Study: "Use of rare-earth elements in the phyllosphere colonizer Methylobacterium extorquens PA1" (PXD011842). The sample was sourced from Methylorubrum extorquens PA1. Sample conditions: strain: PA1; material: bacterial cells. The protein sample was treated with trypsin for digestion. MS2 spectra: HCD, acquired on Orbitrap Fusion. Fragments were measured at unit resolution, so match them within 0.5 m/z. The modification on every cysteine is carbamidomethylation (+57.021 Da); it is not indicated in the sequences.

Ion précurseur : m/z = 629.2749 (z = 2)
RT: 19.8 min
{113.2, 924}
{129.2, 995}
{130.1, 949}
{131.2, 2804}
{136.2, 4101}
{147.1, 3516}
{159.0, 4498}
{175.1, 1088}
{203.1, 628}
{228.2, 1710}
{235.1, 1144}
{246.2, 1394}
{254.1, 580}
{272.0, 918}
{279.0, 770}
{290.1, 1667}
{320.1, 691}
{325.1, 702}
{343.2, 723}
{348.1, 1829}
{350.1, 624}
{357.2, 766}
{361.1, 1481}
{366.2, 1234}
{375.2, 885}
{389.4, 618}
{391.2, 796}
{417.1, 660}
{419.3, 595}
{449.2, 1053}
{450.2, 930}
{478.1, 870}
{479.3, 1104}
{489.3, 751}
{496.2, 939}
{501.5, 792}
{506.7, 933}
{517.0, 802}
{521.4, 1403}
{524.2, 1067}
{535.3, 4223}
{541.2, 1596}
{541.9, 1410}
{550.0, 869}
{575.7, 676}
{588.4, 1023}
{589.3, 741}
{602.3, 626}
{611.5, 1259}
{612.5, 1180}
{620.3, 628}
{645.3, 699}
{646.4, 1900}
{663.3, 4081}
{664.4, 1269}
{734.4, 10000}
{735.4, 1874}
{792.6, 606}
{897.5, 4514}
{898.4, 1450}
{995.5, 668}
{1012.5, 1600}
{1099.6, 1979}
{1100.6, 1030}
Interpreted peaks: 129.2 y1-H2O+, 131.2 a2+, 136.2 imm. Y, 147.1 y1+, 159.0 b2+, 228.2 b3-H2O+ or y2-H2O+, 246.2 b3+ or y2+, 343.2 b4-H2O+, 357.2 y3-H2O+, 361.1 b4+, 375.2 y3+, 449.2 y7++, 524.2 b5+, 535.3 y4+, 620.3 parent-H2O++, 645.3 y5-H2O+, 646.4 y5-NH3+, 663.3 y5+, 664.4 y5+ 13C, 734.4 y6+, 735.4 y6+ 13C, 897.5 y7+, 898.4 y7+ 13C, 1012.5 y8+, 1099.6 y9+, 1100.6 y9+ 13C
Proposed peptide: ASSDYAQCEVK (confidence 99%)
Modified residues: only the fixed ones; Formula: C51H80N14O21S; Calculated mass: 1256.5343 Da; Precursor error: +0.7 ppm; Intensity explained: 63%; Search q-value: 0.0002